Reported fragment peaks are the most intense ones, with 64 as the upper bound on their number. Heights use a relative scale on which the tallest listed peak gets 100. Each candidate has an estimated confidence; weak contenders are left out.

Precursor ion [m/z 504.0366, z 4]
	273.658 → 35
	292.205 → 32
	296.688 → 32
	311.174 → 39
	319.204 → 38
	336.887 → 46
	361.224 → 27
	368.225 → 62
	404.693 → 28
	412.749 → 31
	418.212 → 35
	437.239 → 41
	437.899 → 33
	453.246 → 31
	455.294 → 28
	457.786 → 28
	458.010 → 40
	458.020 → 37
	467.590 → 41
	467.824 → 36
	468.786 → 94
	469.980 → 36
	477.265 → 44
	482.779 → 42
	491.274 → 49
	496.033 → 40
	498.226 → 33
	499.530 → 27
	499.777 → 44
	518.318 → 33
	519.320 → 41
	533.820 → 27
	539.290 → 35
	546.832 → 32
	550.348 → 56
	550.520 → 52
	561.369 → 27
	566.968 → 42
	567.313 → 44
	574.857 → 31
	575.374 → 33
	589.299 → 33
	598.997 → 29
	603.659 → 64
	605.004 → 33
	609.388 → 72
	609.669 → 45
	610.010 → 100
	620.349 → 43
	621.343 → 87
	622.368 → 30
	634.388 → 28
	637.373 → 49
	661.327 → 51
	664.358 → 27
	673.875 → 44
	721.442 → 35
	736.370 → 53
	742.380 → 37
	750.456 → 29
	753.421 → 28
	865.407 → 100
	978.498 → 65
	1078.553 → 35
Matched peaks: y5-H2O++ (273.658), y6++ (311.174), b4-H2O+ (368.225), int GTKM (418.212), b9++ (468.786), precursor-H2O++++ (499.530), precursor-NH3++++ (499.777), b10++ (518.318), y10++ (539.290), y16+++ (566.968), b11++ (574.857), y17+++ (609.669), y6+ (621.343), y12++ (664.358), y7+ (736.370), y8+ (865.407), y9+ (978.498)
Candidates, best first:
- SVKAKTAHIVLEDGTKMKG - 0.90
Mods: none
Explained intensity: 32%
Bonds covered: 8 of 18
Source protein: Carbamoyl-phosphate synthase [ammonia], mitochondrial (Cps1, Q8C196)
Residues: 40-58
Neutral mass: 2012.117 Da

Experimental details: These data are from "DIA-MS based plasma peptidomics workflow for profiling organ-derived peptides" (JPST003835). Source species: Mus musculus. The sample: material: liver; extract: endogenous peptide extract. The samples were not digested with a protease. Spectra were acquired on timsTOF HT.